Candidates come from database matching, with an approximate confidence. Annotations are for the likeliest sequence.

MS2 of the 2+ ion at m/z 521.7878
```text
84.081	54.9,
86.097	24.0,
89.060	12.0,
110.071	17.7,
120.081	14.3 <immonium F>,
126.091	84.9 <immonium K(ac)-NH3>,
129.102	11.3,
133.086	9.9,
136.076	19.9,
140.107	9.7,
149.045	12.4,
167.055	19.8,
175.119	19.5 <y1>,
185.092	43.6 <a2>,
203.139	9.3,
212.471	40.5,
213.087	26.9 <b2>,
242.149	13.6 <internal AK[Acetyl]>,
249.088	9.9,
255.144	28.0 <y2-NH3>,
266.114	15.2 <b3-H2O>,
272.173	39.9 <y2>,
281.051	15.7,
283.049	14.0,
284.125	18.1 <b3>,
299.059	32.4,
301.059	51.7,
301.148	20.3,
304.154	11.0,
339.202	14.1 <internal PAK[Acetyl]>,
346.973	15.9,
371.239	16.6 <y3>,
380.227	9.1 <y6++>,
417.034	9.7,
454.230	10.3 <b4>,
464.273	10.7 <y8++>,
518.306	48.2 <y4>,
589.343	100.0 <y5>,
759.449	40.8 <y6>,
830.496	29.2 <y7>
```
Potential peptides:
* DPAK[Acetyl]AFVPR (99%)
Mods: acetylation on K4
Monoisotopic mass: 1041.5607 Da
Precursor error: +0.3 ppm
Intensity explained: 58%
Cleavages seen: 8 of 8
Protein: Glycogen phosphorylase, brain form (Pygb, Q8CI94)
Location: 594-602
Neutral mass: 1041.561 Da
Stretches of unproven order: none

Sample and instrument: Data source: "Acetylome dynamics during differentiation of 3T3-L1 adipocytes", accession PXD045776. The sample material stems from Mus musculus. Sample details: strain: 3T3-L1; material: differentiating adipocyte cells; extract: acetyl-lysine peptide immunoaffinity enrichment. Proteins were subjected to digestion with trypsin. Source instrument: Q Exactive HF.